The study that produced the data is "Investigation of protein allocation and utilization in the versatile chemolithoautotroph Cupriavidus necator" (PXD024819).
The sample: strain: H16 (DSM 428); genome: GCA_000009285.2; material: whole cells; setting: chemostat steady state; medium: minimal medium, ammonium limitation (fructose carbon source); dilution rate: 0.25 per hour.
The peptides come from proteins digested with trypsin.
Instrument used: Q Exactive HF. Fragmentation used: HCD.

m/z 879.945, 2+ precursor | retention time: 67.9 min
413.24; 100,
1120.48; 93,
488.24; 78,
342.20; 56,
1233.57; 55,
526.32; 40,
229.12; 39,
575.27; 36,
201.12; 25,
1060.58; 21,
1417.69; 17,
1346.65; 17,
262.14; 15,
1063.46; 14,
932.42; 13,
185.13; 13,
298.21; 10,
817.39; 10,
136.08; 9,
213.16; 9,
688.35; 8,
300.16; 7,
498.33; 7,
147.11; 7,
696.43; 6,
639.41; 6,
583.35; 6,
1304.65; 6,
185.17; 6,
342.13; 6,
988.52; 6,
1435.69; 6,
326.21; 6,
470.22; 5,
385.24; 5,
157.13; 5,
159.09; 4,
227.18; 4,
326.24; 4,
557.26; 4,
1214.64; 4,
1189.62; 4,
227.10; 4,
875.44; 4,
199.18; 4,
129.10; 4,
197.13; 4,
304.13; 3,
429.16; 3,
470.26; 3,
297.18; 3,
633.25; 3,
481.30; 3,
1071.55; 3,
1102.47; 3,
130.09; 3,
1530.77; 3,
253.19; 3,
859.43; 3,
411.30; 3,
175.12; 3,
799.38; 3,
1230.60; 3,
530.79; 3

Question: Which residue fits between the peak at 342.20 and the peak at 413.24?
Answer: Measured gap 71.04 versus residue mass 71.04: a match to alanine (A).

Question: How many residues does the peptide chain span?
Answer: It contains 16 residues.

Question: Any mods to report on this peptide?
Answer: Nope.

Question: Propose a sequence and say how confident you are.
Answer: DIIAILGMDELSPEDK
Estimated probability: 99%

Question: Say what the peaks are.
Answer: y1 147.11, y2 262.14, y4 488.24, y5 575.27, y6 688.35, y7 817.39, y8 932.42, y9 1063.46, y10 1120.48, y11 1233.57, y12 1346.65, y13 1417.69, y14 1530.77, b2 229.12, b3 342.20, b4 413.24, b5 526.32, b6 639.41, b7 696.43, b10 1071.55, y1-18 129.10, y1-17 130.09, y4-18 470.22, y5-18 557.26, y7-18 799.38, y10-18 1102.47, a2 201.12, a4 385.24, a5 498.33, internal-IA-28 157.13, internal-IA 185.13, internal-II-28 199.18, internal-PE 227.10, internal-II 227.18, internal-IIA 298.21, internal-PED 342.13, internal-IIAI 411.30, internal-SPED 429.16

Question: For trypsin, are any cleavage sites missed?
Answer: No missed sites.

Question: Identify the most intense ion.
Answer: Peak m/z 413.24 -> b4: the first 4 residues (DIIA), charge 1+.